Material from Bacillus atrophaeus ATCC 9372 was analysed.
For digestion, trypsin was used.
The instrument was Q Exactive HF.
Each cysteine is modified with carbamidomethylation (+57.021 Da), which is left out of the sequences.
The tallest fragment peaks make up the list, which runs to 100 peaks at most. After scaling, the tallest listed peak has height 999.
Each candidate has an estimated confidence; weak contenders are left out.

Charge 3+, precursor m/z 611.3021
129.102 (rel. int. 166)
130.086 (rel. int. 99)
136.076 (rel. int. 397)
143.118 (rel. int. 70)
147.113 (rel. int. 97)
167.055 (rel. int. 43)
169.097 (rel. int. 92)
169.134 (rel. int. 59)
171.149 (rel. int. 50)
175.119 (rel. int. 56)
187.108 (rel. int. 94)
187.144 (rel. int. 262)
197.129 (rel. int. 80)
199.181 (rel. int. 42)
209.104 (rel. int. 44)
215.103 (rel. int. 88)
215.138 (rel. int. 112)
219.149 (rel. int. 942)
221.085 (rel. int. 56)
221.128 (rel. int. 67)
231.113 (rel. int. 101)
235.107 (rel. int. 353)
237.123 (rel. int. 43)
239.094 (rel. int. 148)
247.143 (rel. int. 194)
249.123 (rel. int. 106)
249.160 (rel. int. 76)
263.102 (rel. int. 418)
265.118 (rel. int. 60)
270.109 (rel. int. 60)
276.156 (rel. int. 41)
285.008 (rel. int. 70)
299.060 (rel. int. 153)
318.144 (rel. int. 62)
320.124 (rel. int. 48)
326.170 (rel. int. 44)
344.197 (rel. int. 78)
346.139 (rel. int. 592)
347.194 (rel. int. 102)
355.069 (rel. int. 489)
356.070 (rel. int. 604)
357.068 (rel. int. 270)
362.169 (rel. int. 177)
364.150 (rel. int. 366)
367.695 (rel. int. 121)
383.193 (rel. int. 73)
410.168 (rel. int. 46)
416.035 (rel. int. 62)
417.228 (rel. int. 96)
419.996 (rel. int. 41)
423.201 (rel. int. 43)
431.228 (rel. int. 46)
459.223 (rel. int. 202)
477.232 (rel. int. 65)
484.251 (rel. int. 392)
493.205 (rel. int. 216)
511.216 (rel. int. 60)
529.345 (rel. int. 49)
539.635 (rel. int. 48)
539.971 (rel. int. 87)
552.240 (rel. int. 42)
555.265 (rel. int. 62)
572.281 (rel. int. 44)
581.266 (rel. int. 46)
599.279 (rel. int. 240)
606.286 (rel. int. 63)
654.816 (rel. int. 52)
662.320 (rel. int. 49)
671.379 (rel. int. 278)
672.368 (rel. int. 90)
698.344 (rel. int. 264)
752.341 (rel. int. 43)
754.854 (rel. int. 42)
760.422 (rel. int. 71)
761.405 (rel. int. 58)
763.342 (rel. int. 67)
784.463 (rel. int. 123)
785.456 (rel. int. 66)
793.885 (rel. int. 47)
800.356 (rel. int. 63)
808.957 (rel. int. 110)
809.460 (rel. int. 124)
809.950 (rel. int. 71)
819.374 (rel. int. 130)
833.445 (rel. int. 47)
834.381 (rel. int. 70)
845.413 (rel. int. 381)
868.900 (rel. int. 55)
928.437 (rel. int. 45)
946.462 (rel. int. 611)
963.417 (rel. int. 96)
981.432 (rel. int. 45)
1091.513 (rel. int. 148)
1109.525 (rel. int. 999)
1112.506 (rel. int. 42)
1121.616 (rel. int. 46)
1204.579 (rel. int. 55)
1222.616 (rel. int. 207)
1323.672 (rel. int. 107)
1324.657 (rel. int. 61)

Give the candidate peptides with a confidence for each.
1. VFDFTIYTFVDHAEK, 0.99

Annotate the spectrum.
147.113: y1; 276.156: y2; 347.194: y3; 484.251: y4; 599.279: y5; 698.344: y6; 845.413: y7; 946.462: y8; 1109.525: y9; 555.265: y9²⁺; 1222.616: y10; 1323.672: y11; 247.143: b2; 362.169: b3; 129.102: y1-H2O; 130.086: y1-NH3; 581.266: y5-H2O; 1091.513: y9-H2O; 834.381: b14-H2O²⁺; 219.149: a2; 346.139: DFT-H2O internal; 364.150: DFT internal; 410.168: FDF internal; 423.201: VDHA internal; 477.232: DFTI internal; 511.216: FDFT internal; 136.076: Imm-Y